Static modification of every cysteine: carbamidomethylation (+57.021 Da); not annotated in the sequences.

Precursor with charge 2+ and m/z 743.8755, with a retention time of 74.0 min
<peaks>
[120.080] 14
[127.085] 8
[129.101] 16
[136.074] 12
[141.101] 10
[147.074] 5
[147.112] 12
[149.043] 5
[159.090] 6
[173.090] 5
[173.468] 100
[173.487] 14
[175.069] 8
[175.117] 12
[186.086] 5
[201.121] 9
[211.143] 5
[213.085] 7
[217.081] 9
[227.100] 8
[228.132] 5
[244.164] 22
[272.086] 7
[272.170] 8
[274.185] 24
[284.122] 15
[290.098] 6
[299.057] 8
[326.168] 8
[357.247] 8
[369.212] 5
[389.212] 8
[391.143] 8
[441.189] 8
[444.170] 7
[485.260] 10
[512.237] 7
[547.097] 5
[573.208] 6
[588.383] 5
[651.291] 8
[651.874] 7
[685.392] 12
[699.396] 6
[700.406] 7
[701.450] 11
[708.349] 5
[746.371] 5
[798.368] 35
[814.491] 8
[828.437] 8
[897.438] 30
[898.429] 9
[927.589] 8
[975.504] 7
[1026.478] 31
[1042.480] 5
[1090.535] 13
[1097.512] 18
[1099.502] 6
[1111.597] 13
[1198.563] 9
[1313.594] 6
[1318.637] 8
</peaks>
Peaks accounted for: 147.112 y1 | 699.396 y7 | 828.437 y8 | 975.504 y9 | 1090.535 y10 | 1318.637 y12 | 708.349 y13 2+ | 284.122 b3 | 129.101 y1-H2O | 141.101 a2 | 120.080 Imm-F
Peptide call: APDLDFEGPEVGLK
Confidence in the match: 90%
Modified residues: none | Calculated monoisotopic mass: 1485.7351 Da | Precursor error: +0.9 ppm | Explained intensity: 16% | Cleavages seen: 8 of 13 | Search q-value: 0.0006 | Neutral mass: 1485.736 Da

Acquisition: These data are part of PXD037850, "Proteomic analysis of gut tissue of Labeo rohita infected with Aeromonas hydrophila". Biological source: Labeo rohita. Peptides were produced with trypsin as the protease. MS instrument: Orbitrap Fusion | fragmentation: HCD.